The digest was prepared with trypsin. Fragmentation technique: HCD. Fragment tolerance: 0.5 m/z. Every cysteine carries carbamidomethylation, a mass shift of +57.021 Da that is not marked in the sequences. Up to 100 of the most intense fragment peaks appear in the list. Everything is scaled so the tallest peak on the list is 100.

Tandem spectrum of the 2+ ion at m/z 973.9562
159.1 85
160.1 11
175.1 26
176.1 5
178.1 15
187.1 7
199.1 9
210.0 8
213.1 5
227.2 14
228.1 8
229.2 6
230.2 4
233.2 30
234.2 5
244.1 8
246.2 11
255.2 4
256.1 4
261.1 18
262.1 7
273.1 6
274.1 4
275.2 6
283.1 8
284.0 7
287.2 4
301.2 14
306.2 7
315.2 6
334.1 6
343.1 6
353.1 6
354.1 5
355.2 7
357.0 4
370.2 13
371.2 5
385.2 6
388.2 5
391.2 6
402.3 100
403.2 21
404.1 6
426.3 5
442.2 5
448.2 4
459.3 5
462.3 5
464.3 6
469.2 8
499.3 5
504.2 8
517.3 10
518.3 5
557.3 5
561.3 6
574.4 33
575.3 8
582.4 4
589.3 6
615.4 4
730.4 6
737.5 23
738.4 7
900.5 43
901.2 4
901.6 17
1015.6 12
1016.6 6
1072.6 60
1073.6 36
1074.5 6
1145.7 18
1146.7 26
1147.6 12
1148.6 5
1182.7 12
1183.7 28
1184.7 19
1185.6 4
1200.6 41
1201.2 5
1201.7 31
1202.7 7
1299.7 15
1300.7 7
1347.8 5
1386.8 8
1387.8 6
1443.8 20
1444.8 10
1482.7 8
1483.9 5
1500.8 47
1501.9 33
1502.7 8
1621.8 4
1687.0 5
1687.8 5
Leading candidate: LFWGGSVQGDYYGDGVAR
Reliability: 99%
Mods: none
Formula: C89H123N23O27
Theoretical neutral mass: 1945.8959 Da
Mass error: +1.0 ppm
Matched intensity: 63%
Bonds covered: 15 of 17
Observed mass: 1945.898 Da
Residues the ladder does not order: L1-F2, G15-V16
Fragment assignments: 159.1 Imm-W | 175.1 y1 | 233.2 a2 | 246.2 y2 | 261.1 b2 | 402.3 y4 | 403.2 y4 13C | 504.2 b4 | 517.3 y5 | 557.3 y6-NH3 | 561.3 b5 | 574.4 y6 | 575.3 y6 13C | 737.5 y7 | 738.4 y7 13C | 900.5 y8 | 1015.6 y9 | 1016.6 y9 13C | 1072.6 y10 | 1073.6 y10 13C | 1182.7 a11 or y11-H2O | 1183.7 y11-NH3 | 1184.7 y11-NH3 13C | 1200.6 y11 | 1299.7 y12 | 1300.7 y12 13C | 1386.8 y13 | 1387.8 y13 13C | 1443.8 y14 | 1444.8 y14 13C | 1482.7 y15-H2O | 1483.9 y15-H2O 13C | 1500.8 y15 | 1501.9 y15 13C | 1687.0 y16 | 1687.8 y16 13C